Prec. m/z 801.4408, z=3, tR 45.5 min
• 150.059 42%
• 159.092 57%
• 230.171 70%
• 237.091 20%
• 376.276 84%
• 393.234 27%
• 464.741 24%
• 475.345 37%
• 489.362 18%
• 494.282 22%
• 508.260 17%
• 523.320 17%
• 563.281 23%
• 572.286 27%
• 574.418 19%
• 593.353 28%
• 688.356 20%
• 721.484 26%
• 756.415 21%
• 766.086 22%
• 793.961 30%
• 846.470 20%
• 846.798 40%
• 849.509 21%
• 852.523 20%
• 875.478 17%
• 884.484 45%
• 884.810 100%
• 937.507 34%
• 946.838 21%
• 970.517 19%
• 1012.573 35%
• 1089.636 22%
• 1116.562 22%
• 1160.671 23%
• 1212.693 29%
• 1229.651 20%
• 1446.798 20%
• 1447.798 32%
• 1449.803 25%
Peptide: (+229.16)-GHVFEESQVAGT(-18.01)PMFVVK(+229.16)
Conf.: 85%
Could also be: -
Theoretical neutral mass: 2401.2870 Da
Precursor mass error: +5.7 ppm
Peak annotations:
- y1, 376.276
- y2, 475.345
- y3, 574.418
- y4, 721.484
- y5, 852.523
- y8, 1089.636
- y9, 1160.671
- b3, 523.320
- b6^2+, 464.741
- b7^2+, 508.260
- b8^2+, 572.286
- b8-H2O^2+, 563.281
- intact tag, 230.171

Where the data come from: Sample source (organism): Rattus norvegicus. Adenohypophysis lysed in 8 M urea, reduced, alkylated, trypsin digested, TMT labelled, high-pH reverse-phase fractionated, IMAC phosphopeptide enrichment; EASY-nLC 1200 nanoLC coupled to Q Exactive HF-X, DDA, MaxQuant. Sample details: material: adenohypophysis; multiplexed conditions: negative control and GnRH (gonadorelin) treated. The digest was prepared with trypsin. Fragmentation | HCD.